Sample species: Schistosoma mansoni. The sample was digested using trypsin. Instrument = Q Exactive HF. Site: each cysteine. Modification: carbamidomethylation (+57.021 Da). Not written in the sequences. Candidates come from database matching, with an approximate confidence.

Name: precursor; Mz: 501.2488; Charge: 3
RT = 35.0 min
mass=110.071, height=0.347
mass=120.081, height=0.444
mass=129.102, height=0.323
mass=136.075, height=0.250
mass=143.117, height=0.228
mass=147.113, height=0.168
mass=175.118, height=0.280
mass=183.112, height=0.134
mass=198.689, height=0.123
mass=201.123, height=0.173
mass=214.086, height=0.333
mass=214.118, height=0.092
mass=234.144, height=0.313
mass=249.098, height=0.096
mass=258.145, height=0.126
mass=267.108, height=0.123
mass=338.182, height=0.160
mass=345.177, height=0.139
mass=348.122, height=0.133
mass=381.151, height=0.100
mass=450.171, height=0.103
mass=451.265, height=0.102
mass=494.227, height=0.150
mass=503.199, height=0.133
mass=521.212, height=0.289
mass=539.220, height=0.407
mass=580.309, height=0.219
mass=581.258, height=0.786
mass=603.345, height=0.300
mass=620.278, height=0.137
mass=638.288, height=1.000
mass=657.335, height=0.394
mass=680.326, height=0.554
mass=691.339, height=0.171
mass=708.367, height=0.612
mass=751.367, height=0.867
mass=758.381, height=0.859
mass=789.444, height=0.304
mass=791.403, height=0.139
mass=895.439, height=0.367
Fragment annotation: 147.113 = y1, 234.144 = y2, 494.227 = y4, 581.258 = y5, 680.326 = y6, 267.108 = b2, 381.151 = b3, 539.220 = b5, 638.288 = b6, 751.367 = b7, 129.102 = y1-H2O, 345.177 = y3-H2O, 249.098 = b2-H2O, 450.171 = b4-H2O, 521.212 = b5-H2O, 620.278 = b6-H2O, 258.145 = internal SAV, 348.122 = internal SME, 110.071 = imm(H)
Proposed peptide: EHNSAVIAVSMESK (prob. 0.99)
Modified residues: none; Molecular formula: C62H104N18O23S; Calculated mass: 1500.7242 Da; Mass error: +0.2 ppm; Matched intensity: 51%; Backbone bonds with an ion: 10 of 13